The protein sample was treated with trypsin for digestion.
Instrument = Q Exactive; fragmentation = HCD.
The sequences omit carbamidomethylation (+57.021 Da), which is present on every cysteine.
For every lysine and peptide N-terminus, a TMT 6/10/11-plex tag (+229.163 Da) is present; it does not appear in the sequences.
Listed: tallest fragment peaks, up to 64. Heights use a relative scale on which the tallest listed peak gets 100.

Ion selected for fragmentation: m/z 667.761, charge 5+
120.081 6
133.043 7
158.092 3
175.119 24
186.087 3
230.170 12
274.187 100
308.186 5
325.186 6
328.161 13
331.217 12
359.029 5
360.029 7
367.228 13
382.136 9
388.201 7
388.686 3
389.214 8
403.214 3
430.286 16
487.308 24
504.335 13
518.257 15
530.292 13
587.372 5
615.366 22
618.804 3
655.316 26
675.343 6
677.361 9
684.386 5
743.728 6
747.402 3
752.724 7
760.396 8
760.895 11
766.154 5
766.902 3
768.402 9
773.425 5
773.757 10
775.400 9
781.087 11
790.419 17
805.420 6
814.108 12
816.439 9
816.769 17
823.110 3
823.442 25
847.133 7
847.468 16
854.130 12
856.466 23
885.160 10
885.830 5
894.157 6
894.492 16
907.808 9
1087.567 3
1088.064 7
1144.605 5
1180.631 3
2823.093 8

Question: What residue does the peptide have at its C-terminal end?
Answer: Residue: arginine (R).

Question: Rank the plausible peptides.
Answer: TVGQCLETTAQRVPEREALVVLHEDVR
Estimated probability: 99%
Alternative assignments: none in contention

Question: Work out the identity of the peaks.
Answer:
C(cam) immonium	133.043
y1-17	158.092
y1	175.119
internal GQ	186.087
tag ion	230.170
y2	274.187
y5(2+)	328.161
b1	331.217
internal HED	382.136
y3	389.214
b2	430.286
b3	487.308
y4	518.257
a4	587.372
b4	615.366
y5	655.316
a5	747.402
b18(3+)	752.724
y6	768.402
y20(3+)	773.425
y20(3+) isotope	773.757
b5	775.400
b19(3+)	790.419
y21(3+)	816.439
y21(3+) isotope	816.769
b20(3+)	823.442
y22(3+)	854.130
b21(3+)	856.466
b22(3+)	894.157
b22(3+) isotope	894.492